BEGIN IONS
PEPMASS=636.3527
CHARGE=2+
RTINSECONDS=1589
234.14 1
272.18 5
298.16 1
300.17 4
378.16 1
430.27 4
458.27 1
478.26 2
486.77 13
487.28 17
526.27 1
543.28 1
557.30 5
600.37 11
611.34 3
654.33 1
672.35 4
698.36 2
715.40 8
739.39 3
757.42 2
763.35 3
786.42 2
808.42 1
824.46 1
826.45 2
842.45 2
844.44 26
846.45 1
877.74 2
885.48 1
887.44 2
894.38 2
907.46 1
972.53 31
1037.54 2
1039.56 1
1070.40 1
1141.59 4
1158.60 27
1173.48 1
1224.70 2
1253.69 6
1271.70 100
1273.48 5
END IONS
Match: IWKEDIGPVSK [0.50]; else LWKEDIGPVSK [0.50]
The sequence fits with Ile and with Leu.
Precursor neutral mass: 1270.691 Da
Explained peaks, assuming the first: {"y2": 234.14, "y4": 430.27, "y5": 487.28, "y6": 600.37, "y7": 715.40, "y8": 844.44, "y9": 972.53, "y9++": 486.77, "y10": 1158.60, "b2": 300.17, "b4": 557.30, "b5": 672.35, "b7": 842.45, "y7-NH3": 698.36, "y9-NH3++": 478.26, "y10-NH3": 1141.59, "b5-H2O": 654.33, "a2": 272.18, "parent": 1271.70}

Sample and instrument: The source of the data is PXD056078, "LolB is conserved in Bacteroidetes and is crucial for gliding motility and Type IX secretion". Sample from Flavobacterium johnsoniae. The proteins underwent trypsin digestion. Which instrument? timsTOF Pro.